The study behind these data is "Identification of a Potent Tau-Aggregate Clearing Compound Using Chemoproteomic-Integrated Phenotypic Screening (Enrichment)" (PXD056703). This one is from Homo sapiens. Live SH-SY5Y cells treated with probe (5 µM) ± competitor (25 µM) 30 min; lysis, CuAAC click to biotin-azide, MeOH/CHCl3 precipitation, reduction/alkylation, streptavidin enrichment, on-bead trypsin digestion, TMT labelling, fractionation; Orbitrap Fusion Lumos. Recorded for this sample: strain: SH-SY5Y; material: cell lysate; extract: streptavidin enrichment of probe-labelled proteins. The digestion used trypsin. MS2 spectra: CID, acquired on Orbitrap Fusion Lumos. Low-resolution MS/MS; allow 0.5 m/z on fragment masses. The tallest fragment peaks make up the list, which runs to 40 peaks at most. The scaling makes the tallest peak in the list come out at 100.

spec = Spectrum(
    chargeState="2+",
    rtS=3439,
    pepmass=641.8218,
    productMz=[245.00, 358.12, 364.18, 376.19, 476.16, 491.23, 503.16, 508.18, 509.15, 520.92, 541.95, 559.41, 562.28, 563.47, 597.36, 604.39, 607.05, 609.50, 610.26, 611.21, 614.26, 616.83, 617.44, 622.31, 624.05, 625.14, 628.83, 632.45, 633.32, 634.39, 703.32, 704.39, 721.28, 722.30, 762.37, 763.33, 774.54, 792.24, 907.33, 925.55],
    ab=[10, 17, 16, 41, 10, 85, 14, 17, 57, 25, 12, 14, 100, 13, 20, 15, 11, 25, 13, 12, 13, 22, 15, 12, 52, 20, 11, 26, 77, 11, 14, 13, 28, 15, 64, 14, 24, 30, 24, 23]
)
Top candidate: EDLYEAADK[TMT6plex] (99%)
Modifications: a TMT 6/10/11-plex tag on K9
Mass error: -0.1 ppm
Bonds covered: 7 of 8
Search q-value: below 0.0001
Protein: Prostaglandin E synthase 2 (PTGES2, Q9H7Z7)
Order taken from the database: E1-D2
Marked peaks: b2 245.00, b3 358.12, y1 376.19, y2 491.23, b4-H2O 503.16, y3 562.28, y3 iso1 563.47, y4 633.32, y4 iso1 634.39, b6-H2O 703.32, b6 721.28, b6 iso1 722.30, y5 762.37, y5 iso1 763.33, b7 792.24, b8 907.33, y6 925.55